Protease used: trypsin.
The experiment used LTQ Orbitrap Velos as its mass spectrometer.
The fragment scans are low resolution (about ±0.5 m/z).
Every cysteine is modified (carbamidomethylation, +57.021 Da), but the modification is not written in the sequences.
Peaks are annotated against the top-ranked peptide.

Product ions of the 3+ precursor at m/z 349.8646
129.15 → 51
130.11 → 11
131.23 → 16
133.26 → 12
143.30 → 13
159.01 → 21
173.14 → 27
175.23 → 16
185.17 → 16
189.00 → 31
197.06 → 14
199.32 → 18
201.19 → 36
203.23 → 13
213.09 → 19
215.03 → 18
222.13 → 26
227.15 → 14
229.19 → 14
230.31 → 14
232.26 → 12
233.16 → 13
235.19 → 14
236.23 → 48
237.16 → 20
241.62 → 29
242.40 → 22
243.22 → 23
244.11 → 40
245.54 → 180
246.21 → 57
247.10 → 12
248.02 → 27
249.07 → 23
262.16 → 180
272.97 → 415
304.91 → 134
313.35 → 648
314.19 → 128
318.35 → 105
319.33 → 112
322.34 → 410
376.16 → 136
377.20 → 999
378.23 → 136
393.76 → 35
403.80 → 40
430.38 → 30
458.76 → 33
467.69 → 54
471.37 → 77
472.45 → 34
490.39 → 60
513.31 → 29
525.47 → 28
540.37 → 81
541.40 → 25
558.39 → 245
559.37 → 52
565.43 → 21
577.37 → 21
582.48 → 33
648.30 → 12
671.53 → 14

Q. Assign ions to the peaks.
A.
ion	m/z
y1-H2O	129.15
b4^2+	236.23
y4^2+	245.54
y3	376.16
y7^2+	403.80
b4	471.37
b4 iso1	472.45
y4	490.39
b5-H2O	540.37
b5	558.39
b5 iso1	559.37
y5	577.37

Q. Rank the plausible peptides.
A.
1) KLKTSNDNK: 0.99

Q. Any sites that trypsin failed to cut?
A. No cut occurred after K1 and K3, so the count is 2.

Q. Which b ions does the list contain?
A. b4 and b5.